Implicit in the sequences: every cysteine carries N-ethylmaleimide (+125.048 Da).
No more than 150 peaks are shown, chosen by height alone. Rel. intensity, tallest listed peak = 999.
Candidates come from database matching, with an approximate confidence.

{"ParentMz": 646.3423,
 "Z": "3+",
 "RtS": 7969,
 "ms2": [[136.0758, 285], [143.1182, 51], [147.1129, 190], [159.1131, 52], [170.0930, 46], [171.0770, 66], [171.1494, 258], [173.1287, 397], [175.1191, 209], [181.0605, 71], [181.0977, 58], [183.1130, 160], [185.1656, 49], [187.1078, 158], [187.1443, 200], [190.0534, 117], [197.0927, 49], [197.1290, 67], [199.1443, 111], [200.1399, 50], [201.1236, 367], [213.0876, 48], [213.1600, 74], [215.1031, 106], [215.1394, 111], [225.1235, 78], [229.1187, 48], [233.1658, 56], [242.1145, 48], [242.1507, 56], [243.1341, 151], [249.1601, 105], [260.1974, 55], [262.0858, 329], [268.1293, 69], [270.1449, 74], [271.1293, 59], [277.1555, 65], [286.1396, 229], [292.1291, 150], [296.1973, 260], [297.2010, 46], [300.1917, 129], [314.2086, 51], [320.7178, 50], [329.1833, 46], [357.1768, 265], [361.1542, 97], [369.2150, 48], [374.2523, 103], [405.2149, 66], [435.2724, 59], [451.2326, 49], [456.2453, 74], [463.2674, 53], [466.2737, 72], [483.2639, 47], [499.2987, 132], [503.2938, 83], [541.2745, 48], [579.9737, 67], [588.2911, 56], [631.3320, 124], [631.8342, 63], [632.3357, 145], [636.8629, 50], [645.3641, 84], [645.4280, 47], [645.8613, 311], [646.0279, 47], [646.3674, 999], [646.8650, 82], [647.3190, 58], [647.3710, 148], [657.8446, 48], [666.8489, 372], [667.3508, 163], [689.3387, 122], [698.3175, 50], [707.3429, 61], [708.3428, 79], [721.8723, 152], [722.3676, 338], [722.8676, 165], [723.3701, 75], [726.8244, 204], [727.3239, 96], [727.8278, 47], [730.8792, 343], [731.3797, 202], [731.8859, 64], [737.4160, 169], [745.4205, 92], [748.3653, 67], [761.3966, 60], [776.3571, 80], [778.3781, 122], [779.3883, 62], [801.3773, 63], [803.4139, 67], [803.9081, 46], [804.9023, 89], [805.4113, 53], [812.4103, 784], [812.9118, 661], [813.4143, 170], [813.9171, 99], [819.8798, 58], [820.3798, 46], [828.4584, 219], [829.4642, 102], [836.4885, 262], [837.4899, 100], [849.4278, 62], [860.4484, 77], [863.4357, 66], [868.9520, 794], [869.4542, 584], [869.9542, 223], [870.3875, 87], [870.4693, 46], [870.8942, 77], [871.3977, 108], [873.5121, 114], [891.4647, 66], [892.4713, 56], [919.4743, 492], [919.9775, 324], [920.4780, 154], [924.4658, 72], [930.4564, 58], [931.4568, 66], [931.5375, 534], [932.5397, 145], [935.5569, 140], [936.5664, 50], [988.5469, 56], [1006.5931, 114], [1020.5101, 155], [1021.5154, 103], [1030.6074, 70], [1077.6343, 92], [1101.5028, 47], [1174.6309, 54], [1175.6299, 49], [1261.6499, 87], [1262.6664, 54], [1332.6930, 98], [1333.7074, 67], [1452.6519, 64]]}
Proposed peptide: VTLYQASWDKLEEARK
Probability: 99%
Modified residues: none
Monoisotopic mass: 1936.0054 Da
Precursor mass error: -0.2 ppm
Matched intensity: 49%
Bonds covered: 14 of 15
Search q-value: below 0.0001
Protein: SD03094p (mop, Q960G3)
Organism: Drosophila melanogaster
Observed mass: 1936.005 Da
Order not shown by the fragments: A14-R15
Peak identities:
* 136.0758 = immonium Y
* 147.1129 = y1
* 173.1287 = a2
* 183.1130 = b2-H2O
* 187.1443 = internal-TL-CO
* 197.1290 = internal-TL-H2O
* 201.1236 = b2
* 215.1394 = internal-TL
* 225.1235 = internal-LE-H2O
* 243.1341 = internal-LE
* 249.1601 = internal-LY-CO
* 277.1555 = internal-LY
* 292.1291 = internal-YQ
* 296.1973 = b3-H2O
* 297.2010 = b3-H2O isotope
* 314.2086 = b3
* 374.2523 = y3
* 405.2149 = internal-LYQ
* 503.2938 = y4
* 588.2911 = b10-NH3 2+
* 631.3320 = y10 2+
* 631.8342 = y10 2+ isotope
* 632.3357 = y5
* 657.8446 = y11-H2O 2+
* 666.8489 = y11 2+
* 667.3508 = y11 2+ isotope
* 721.8723 = y12-H2O 2+
* 722.3676 = y12-NH3 2+
* 722.8676 = y12-NH3 2+ isotope
* 723.3701 = y12-NH3 2+ 2nd isotope
* 730.8792 = y12 2+
* 731.3797 = y12 2+ isotope
* 731.8859 = y12 2+ 2nd isotope
* 745.4205 = y6
* 812.4103 = y13 2+
* 812.9118 = y13 2+ isotope
* 813.4143 = y13 2+ 2nd isotope
* 813.9171 = y13 2+ 3rd isotope
* 868.9520 = y14 2+
* 869.4542 = y14 2+ isotope
* 869.9542 = y14 2+ 2nd isotope
* 873.5121 = y7
* 919.4743 = y15 2+
* 919.9775 = y15 2+ isotope
* 920.4780 = y15 2+ 2nd isotope
* 988.5469 = y8
* 1174.6309 = y9
* 1175.6299 = y9 isotope
* 1261.6499 = y10
* 1332.6930 = y11
* 1333.7074 = y11 isotope

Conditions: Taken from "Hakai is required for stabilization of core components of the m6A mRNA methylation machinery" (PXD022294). Organism: Drosophila melanogaster. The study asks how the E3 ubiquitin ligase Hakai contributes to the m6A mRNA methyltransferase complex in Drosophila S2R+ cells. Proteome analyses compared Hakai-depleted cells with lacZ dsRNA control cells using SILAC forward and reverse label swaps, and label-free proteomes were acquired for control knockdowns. Recorded for this sample: strain: S2R+; material: cells; genotype: control knockdown (lacZ dsRNA). The proteins were cleaved with trypsin. Instrument: Q Exactive Plus (fragmentation by HCD).